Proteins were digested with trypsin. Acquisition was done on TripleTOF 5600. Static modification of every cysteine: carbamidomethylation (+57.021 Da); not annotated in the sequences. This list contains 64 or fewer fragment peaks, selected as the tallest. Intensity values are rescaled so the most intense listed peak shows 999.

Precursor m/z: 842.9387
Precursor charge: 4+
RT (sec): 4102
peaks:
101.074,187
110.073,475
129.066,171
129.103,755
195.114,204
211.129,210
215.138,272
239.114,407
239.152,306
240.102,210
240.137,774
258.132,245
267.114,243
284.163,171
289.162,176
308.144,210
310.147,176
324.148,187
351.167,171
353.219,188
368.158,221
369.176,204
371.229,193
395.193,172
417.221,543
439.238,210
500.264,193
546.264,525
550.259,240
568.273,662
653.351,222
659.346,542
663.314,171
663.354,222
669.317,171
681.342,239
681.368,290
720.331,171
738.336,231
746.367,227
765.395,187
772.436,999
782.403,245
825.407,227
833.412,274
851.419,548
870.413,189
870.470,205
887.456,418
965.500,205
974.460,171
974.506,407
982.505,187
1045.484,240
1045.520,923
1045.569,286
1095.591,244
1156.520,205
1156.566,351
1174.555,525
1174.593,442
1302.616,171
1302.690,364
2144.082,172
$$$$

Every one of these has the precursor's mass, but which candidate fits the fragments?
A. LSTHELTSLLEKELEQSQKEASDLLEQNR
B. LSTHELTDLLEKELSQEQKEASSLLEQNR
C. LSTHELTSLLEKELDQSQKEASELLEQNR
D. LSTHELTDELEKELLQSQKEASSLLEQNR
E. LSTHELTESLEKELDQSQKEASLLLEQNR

A; LSTHELTSLLEKELEQSQKEASDLLEQNR.

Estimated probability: 99%
Peak identities:
110.073: immonium H
215.138: internal-LT
239.114: internal-TH
284.163: b3-H2O+
289.162: y2+
353.219: internal-LEK-H2O
368.158: internal-THE
371.229: internal-LEK
417.221: y3+
439.238: b4+
546.264: y4+
550.259: b5-H2O+
568.273: b5+
659.346: y5+
663.354: b6-H2O+
681.368: b6+
772.436: y6+
782.403: b7+
851.419: b8-H2O+
887.456: y7+
974.506: y8+
982.505: b9+
1045.520: y9+
1095.591: b10+
1156.566: y10-H2O+
1174.555: y10+
1302.690: y11+